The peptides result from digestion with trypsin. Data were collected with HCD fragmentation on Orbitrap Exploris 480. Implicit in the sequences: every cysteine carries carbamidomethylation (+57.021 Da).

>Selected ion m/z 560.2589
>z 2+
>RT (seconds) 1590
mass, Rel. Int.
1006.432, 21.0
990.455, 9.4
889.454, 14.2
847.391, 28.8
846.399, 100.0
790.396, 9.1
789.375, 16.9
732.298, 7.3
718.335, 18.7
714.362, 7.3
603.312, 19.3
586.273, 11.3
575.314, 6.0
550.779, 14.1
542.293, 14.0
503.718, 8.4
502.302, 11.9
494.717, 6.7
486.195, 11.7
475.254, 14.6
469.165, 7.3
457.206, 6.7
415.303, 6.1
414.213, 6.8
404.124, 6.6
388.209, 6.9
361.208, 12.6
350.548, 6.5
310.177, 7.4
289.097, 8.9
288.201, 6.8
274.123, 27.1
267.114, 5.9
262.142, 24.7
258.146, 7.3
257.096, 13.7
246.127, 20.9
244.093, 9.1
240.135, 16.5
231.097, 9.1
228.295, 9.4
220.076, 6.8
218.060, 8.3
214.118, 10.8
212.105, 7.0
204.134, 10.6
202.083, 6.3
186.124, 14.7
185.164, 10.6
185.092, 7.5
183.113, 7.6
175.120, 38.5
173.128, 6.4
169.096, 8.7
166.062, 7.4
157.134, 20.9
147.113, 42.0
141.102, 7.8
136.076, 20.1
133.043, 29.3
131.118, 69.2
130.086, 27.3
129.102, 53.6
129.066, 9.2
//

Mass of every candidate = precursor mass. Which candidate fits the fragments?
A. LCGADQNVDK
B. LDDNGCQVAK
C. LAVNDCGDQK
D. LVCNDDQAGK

LCGADQNVDK (A). b and y ion matches: 11 for A, 3 for B, 3 for C and 4 for D.

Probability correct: 0.99
Fragment ions: 129.102 = y1-H2O | 130.086 = y1-NH3 | 133.043 = immonium C(cam) | 147.113 = y1 | 244.093 = internal GAD | 246.127 = a2 | 262.142 = y2 | 274.123 = b2 | 289.097 = internal CGA | 361.208 = y3 | 404.124 = internal CGAD | 457.206 = internal DQNV | 475.254 = y4 | 494.717 = y9-H2O^2+ | 503.718 = y9^2+ | 603.312 = y5 | 718.335 = y6 | 789.375 = y7 | 846.399 = y8 | 1006.432 = y9